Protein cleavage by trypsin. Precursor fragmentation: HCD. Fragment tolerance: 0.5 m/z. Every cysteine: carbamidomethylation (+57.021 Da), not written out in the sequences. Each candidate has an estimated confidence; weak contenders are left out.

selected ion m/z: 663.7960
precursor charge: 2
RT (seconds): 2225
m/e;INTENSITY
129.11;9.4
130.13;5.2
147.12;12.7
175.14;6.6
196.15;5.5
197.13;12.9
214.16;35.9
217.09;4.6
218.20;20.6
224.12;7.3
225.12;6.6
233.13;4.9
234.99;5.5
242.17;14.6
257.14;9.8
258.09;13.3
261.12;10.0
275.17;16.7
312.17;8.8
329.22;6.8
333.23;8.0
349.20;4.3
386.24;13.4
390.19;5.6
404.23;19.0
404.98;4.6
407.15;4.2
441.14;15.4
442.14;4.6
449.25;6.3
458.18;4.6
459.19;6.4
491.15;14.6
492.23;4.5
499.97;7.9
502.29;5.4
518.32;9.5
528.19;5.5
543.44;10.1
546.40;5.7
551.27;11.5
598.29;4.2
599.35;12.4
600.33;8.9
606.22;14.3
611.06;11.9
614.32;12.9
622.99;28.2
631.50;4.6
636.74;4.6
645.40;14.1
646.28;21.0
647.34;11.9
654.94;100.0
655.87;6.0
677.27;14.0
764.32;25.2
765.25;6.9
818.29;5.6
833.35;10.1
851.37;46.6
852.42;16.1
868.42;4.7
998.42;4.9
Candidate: QLSM[+15.9949]SSADSADAK [very high]
Modified residues: oxidation on M4; Chemical formula: C51H87N15O24S; Theoretical neutral mass: 1325.5769 Da; Error: +0.4 ppm; Bond coverage: 11 of 12; Neutral mass: 1325.577 Da; Order not shown by the fragments: Q1-L2
What each peak is:
ion	m/z
y1-H2O+	129.11
y1+	147.12
a2+	214.16
y2+	218.20
b2-H2O+	224.12
b2+	242.17
b3-NH3+	312.17
b3+	329.22
y3+	333.23
y4-H2O+	386.24
y4+	404.23
b4-H2O+	458.18
b4-NH3+	459.19
y5+	491.15
y5+ 13C	492.23
y11++	543.44
y6+	606.22
prec-H2O++	654.94
y7+	677.27
y8+	764.32
y8+ 13C	765.25
b8-H2O+	818.29
y9-H2O+	833.35
y9+	851.37
y9+ 13C	852.42
y10+	998.42